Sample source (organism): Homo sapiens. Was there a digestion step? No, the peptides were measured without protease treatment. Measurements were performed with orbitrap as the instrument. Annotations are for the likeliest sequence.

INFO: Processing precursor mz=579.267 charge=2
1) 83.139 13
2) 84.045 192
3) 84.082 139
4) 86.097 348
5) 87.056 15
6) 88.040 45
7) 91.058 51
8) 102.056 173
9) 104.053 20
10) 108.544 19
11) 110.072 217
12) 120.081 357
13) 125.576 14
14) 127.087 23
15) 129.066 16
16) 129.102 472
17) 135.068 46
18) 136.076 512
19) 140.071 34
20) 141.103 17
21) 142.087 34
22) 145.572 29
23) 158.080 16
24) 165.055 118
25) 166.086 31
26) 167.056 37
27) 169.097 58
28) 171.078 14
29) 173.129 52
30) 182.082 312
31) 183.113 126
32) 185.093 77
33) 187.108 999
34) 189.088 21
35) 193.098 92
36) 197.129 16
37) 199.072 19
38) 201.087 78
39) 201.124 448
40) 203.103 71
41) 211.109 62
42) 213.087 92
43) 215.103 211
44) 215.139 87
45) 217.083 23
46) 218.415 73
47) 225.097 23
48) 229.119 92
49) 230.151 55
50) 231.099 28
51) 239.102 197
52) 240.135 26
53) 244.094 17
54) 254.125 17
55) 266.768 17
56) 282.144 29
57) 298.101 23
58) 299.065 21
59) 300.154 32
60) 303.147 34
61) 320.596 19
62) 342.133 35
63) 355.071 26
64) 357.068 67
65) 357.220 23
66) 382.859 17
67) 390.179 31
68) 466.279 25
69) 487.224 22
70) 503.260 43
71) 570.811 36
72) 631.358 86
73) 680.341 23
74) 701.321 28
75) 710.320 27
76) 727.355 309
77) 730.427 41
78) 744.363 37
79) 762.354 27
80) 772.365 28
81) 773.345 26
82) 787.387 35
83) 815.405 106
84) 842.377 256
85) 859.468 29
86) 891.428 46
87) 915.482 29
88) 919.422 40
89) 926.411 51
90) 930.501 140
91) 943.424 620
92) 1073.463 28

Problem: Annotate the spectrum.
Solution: 182.082 = y(1)+, 239.102 = y(2)+, 727.355 = y(6)+, 842.377 = y(7)+, 943.424 = y(8)+, 215.103 = b(2)+, 701.321 = b(6)+, 772.365 = b(7)+, 919.422 = b(8)+, 710.320 = y(6)-NH3+, 926.411 = y(8)-NH3+, 88.040 = a(1)+, 187.108 = a(2)+, 744.363 = a(7)+, 891.428 = a(8)+, 173.129 = int(VT-CO), 183.113 = int(VT-H2O), 189.088 = int(TD-CO), 199.072 = int(TD-H2O), 201.124 = int(VT), 217.083 = int(TD), 487.224 = int(TDNR), 87.056 = immonium N, 120.081 = immonium F, 136.076 = immonium Y

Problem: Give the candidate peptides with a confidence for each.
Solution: DVTDNRAFGY 99%